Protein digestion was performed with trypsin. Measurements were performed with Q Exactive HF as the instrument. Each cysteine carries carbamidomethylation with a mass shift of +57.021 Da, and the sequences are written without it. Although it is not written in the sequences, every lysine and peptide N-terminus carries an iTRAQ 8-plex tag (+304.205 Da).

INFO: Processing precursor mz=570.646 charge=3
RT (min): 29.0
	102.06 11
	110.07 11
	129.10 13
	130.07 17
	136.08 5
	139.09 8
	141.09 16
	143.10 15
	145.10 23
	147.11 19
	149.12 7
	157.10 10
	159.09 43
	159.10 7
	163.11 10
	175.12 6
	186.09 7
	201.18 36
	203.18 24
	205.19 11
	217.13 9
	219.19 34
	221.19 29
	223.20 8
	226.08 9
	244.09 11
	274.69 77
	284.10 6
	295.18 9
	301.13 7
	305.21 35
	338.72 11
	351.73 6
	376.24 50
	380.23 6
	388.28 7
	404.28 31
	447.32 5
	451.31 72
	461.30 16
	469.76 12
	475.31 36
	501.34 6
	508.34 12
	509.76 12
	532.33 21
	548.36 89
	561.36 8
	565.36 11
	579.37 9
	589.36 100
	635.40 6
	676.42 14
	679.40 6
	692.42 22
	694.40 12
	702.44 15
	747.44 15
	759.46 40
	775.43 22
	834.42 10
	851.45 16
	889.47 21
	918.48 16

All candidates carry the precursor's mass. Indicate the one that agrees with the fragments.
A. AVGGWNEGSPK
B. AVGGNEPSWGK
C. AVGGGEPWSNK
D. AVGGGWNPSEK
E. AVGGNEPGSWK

Answer: A, AVGGWNEGSPK. The counts of b and y ions that match are 10 for A, 5 for B, 6 for C, 4 for D and 4 for E.

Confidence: 0.90
Explained peaks: 451.31 y1, 548.36 y2, 274.69 y2^2, 635.40 y3, 692.42 y4, 376.24 b1, 475.31 b2, 532.33 b3, 589.36 b4, 775.43 b5, 889.47 b6, 918.48 y6-NH3, 447.32 a2, 561.36 a4, 747.44 a5, 129.10 internal VG-CO, 157.10 internal VG, 226.08 internal NE-H2O, 244.09 internal NE, 301.13 internal WN, 102.06 immonium E, 159.09 immonium W, 305.21 whole tag